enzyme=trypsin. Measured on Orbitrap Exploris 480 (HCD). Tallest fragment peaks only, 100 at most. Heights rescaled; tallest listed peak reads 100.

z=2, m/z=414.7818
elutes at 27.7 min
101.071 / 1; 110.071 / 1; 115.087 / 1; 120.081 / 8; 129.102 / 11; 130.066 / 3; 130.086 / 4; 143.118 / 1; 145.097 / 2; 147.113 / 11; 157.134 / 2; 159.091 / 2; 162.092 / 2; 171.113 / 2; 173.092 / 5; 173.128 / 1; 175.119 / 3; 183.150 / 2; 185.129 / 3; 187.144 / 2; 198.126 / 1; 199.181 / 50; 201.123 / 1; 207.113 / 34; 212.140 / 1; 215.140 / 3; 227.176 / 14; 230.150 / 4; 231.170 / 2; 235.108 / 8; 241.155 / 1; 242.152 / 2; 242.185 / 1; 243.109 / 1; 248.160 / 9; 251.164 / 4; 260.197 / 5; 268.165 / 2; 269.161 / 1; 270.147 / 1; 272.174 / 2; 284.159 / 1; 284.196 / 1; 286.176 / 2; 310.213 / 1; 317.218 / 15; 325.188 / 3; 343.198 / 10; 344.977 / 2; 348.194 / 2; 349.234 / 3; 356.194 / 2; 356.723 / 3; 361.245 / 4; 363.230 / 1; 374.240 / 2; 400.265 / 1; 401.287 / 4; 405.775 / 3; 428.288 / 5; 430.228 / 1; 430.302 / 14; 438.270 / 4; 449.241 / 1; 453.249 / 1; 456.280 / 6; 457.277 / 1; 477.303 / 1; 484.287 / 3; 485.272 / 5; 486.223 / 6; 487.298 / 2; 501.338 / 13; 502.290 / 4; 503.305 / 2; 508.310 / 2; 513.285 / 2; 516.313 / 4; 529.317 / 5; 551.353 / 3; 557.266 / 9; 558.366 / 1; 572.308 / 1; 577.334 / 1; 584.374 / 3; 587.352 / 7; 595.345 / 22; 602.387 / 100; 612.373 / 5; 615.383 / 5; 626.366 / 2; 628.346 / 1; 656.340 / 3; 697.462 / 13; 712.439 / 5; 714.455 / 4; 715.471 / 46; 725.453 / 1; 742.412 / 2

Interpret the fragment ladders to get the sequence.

Given a precursor m/z of 414.7818 and a charge of 2+, the neutral mass equals 827.549 Da.

Starting from water plus a proton (19.018), the y series reads from the C-terminus:
y1 147.113: +128.095 = K
y2 260.197: +113.084 = L/I
y3 317.218: +57.021 = G
y4 430.302: +113.084 = L/I
y5 501.338: +71.036 = A
y6 602.387: +101.049 = T
y7 715.471: +113.084 = L/I
The whole peptide (MH+) lies 113.09 above the last y ion, matching L/I

matched_peptide = ILTALGLK; calculated_mass = 827.548 Da. Telling L from I takes more than these masses.

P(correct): 0.99
Labelled peaks: 129.102 [y1-18], 130.086 [y1-17], 143.118 [internal LG-28], 145.097 [internal TA-28], 147.113 [y1], 157.134 [internal AL-28], 171.113 [internal LG], 173.092 [internal TA], 185.129 [internal AL], 187.144 [internal LT-28], 199.181 [a2], 215.140 [internal LT], 227.176 [b2], 242.152 [internal ALG], 242.185 [y2-18], 260.197 [y2], 268.165 [internal LTA-18], 284.196 [internal LGL], 286.176 [internal LTA], 310.213 [b3-18], 317.218 [y3], 343.198 [internal TALG], 349.234 [y7-18(2+)], 405.775 [p-18(2+)], 430.302 [y4], 501.338 [y5], 551.353 [b6-18], 584.374 [y6-18], 602.387 [y6], 697.462 [y7-18], 715.471 [y7]